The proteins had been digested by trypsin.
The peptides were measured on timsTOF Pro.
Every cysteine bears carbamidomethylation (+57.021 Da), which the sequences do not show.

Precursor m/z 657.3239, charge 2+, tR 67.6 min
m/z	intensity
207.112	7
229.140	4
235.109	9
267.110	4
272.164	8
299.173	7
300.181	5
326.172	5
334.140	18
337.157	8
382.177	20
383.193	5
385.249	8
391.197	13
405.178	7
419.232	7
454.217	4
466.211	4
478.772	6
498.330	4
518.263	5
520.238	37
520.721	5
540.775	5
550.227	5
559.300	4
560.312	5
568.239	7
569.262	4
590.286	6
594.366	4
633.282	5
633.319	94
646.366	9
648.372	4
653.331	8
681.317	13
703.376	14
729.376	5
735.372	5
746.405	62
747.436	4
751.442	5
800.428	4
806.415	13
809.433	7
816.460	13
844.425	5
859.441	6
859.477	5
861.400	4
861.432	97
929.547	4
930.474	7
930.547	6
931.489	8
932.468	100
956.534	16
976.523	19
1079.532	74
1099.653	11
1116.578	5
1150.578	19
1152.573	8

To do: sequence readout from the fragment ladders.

Neutral precursor mass: 1312.633 Da, from m/z 657.3239 at charge 2+.

y ladder from the C-terminus, baseline water + proton = 19.018:
y ion 391.197: +372.179 = a stretch that the mass alone does not identify
y ion 520.238: +129.041 = E
y ion 633.319: +113.081 = L/I
y ion 746.405: +113.086 = L/I
y ion 861.432: +115.027 = D
y ion 932.468: +71.036 = A
y ion 1079.532: +147.064 = F
y ion 1150.578: +71.046 = A
Taking the last y ion from MH+ leaves 163.06 = Y

b series, reading in from the N-terminus, initial value a proton (1.007):
b2 235.109: +234.102 = a gap that could be A + Y, or F + S, or H + P
b3 382.177: +147.068 = F
b ion 568.239: +186.062 = a gap that could be W, or A + D, or E + G
b ion 681.317: +113.078 = L/I

Result: YAFADLLE(372.179 Da), incomplete where a mass is shown. Read L as L or I.

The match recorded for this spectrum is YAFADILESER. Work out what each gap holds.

372.179: SER, 372.176 by calculation
Its calculated mass is 1312.630 Da, and the precursor gives 1312.633.

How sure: 99%
Labelled peaks:
ion	m/z
a2	207.112
b2	235.109
int(FAD)	334.140
b3	382.177
y3	391.197
int(AFAD)	405.178
y4	520.238
b5-H2O	550.227
b5	568.239
y5	633.319
a6	653.331
b6	681.317
y6-NH3	729.376
y6	746.405
y7	861.432
y8	932.468
y9	1079.532
y10	1150.578